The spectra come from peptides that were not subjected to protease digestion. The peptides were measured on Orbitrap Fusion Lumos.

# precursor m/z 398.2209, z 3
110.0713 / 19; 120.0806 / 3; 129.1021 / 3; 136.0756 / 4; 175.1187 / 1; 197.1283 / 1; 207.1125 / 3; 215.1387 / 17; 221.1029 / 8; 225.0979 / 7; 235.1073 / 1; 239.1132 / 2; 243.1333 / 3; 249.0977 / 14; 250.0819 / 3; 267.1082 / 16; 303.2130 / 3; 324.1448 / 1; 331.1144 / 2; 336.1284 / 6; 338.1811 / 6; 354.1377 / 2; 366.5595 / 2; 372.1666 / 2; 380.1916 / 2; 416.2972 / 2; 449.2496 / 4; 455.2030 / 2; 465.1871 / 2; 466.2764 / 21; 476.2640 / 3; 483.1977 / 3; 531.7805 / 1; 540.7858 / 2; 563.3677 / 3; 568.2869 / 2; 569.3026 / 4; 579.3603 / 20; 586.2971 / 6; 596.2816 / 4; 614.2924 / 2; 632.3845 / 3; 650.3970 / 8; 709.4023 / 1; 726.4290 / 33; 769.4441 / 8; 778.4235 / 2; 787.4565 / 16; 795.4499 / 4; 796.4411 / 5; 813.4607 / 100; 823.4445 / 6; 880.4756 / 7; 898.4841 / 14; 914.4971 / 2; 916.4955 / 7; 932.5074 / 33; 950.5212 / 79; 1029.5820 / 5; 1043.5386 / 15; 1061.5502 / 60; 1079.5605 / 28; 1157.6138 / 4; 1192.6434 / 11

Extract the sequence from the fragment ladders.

At charge 3+, a precursor m/z of 398.2209 gives a neutral mass of 1191.641 Da.

From a start of water plus a proton (19.018), the y ions read from the C-terminal end:
y2 338.1811: +319.1633 = a gap, perhaps R + Y
y3 466.2764: +128.0953 = K
y4 579.3603: +113.0839 = L/I
y5 726.4290: +147.0687 = F
y6 813.4607: +87.0317 = S
y7 950.5212: +137.0605 = H
y8 1079.5605: +129.0393 = E
Last y ion to whole peptide (MH+): 113.09 = L/I

Beginning at a proton (1.007), read the b ions from the N-terminus:
b2 243.1333: +242.1260 = a gap, perhaps E + L/I, or K + N
b3 380.1916: +137.0583 = H
b5 614.2924: +234.1008 = a gap, perhaps A + Y, or F + S, or H + P

Combined: LEHSFLK[319.1633]. These steps give only the mass of each gap. Read L as L or I.

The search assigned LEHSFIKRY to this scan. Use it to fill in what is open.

319.1633 Da is RY, whose residues add up to 319.164.
Peptide mass: 1191.640 Da (calculated).

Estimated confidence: near certain, 99%
Marked peaks: {"imm H": 110.0713, "imm F": 120.0806, "imm Y": 136.0756, "int. SF-CO": 207.1125, "a2": 215.1387, "int. HS": 225.0979, "int. SF": 235.1073, "int. EH-CO": 239.1132, "b2": 243.1333, "int. EH-H2O": 249.0977, "int. EH": 267.1082, "int. EHS-H2O": 336.1284, "y2": 338.1811, "int. EHS": 354.1377, "int. HSF": 372.1666, "b3": 380.1916, "y3-NH3": 449.2496, "y3": 466.2764, "y4": 579.3603, "a5": 586.2971, "b5-H2O": 596.2816, "b5": 614.2924, "y5-NH3": 709.4023, "y5": 726.4290, "y6-H2O": 795.4499, "y6-NH3": 796.4411, "y6": 813.4607, "y7-H2O": 932.5074, "y7": 950.5212, "y8-H2O": 1061.5502, "y8": 1079.5605, "parent": 1192.6434}